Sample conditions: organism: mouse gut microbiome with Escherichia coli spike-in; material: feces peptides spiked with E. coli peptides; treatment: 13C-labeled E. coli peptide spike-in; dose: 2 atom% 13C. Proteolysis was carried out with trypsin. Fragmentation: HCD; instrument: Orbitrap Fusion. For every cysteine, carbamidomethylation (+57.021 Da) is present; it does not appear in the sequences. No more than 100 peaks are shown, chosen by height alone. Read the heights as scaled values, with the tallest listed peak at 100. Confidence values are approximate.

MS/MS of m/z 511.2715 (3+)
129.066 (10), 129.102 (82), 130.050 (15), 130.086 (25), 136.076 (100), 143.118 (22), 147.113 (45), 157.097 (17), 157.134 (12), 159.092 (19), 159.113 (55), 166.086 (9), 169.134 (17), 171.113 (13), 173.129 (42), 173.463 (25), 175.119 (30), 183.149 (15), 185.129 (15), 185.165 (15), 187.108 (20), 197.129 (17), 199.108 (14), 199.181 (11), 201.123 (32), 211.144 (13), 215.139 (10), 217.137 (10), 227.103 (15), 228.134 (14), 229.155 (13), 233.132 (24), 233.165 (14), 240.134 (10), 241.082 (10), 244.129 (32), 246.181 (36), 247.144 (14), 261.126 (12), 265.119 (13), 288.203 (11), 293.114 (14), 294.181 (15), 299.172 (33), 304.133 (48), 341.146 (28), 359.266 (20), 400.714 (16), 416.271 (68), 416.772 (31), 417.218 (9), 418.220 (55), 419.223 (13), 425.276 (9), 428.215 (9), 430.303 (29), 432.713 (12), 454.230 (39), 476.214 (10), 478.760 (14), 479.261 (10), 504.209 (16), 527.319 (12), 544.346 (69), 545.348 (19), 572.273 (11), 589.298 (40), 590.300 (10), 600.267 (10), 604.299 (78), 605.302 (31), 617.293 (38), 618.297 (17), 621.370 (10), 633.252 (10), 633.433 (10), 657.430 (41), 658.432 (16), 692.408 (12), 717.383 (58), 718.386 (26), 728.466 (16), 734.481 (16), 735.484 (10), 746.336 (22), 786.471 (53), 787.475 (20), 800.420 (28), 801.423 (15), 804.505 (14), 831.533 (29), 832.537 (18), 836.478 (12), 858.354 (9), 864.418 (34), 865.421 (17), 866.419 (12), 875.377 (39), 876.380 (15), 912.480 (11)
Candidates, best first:
1) LPENYEELNALVK: 0.99
Chemical formula: C69H110N16O23; Theoretical neutral mass: 1530.7930 Da; Matched intensity: 40%; Backbone bonds with an ion: 10 of 12; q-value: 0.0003
Peaks accounted for: [(129.10, "y1-H2O"), (130.09, "y1-NH3"), (136.08, "imm. Y"), (147.11, "y1"), (183.15, "a2"), (211.14, "b2"), (229.16, "y2-NH3"), (246.18, "y2"), (299.17, "int(LNA)"), (341.15, "int(PEN)"), (359.27, "y3"), (428.22, "int(ELNA)"), (430.30, "y4"), (454.23, "b4"), (504.21, "int(PENY)"), (527.32, "y5-NH3"), (544.35, "y5"), (545.35, "y5 isotope"), (589.30, "a5"), (590.30, "a5 isotope"), (600.27, "b5-NH3"), (617.29, "b5"), (618.30, "b5 isotope"), (633.25, "int(PENYE)"), (657.43, "y6"), (658.43, "y6 isotope"), (746.34, "b6"), (786.47, "y7"), (787.48, "y7 isotope"), (858.35, "b7-NH3"), (875.38, "b7"), (876.38, "b7 isotope")]
Likely interfering peptide: GVM(ox)LWGWR (2+), giving b2 157.10, y1 175.12, b3 304.13, b4 417.22, y3 418.22, y4 604.30, y5 717.38, y6 864.42